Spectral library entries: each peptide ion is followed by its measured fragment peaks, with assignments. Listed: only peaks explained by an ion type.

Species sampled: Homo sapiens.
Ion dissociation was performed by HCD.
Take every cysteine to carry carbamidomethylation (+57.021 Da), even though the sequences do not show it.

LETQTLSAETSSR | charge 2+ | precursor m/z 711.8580
215.139 15 a2
230.114 26 internal-TQ
243.134 36 b2
262.152 6 y2
331.163 6 internal-TQT
349.183 9 y3
450.232 31 y4
579.277 26 y5
650.311 34 y6
668.354 10 b6-H2O
737.342 100 y7
850.433 45 y8
951.479 66 y9
955.475 8 b9-H2O
1180.588 25 y11
Estimated confidence: 99%

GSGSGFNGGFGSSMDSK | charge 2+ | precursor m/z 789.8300
120.081 31 immonium F
129.102 22 y1-H2O
145.061 20 b2
147.113 17 y1
184.071 20 b3-H2O
234.145 42 y2
271.103 7 b4-H2O
328.125 16 b5-H2O
349.170 20 y3
475.194 26 b6-H2O
480.211 10 y4
567.243 35 y5
654.271 24 y6
693.286 7 y7-H2O
711.297 70 y7
840.355 6 y8-H2O
858.367 37 y8
915.381 40 y9
972.411 100 y10
1069.424 19 y11-NH3
1086.447 75 y11
1233.502 6 y12
1290.533 19 y13
Estimated confidence: 99%